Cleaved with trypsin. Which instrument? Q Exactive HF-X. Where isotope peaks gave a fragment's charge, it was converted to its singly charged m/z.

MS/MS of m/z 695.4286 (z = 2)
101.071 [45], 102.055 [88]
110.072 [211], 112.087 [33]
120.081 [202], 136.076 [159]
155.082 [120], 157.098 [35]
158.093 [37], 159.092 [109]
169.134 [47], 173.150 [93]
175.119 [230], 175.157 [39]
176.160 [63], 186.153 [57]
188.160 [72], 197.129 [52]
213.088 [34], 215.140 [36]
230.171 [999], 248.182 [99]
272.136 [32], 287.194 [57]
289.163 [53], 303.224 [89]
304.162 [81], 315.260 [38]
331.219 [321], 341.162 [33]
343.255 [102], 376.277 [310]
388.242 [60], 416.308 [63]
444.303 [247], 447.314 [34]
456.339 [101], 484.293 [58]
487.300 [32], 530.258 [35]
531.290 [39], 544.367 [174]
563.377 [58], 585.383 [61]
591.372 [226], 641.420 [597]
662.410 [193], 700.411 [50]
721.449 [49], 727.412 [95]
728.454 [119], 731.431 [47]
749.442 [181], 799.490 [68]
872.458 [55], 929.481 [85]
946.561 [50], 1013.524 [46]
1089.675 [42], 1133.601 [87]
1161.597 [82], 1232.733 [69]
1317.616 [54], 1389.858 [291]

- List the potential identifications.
  [TMT6plex]-TLFASPPAK[TMT6plex] (99%)

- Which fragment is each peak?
  Imm-F = 120.081, whole tag = 230.171, a1 = 303.224, b1 = 331.219, y1 = 376.277, a2 = 416.308, b2 = 444.303, y2 = 447.314, y3 = 544.367, a3 = 563.377, b3 = 591.372, y4 = 641.420, b4 = 662.410, a5 = 721.449, y5 = 728.454, b5-H2O = 731.431, b5 = 749.442, y6 = 799.490, y7 = 946.561, parent = 1389.858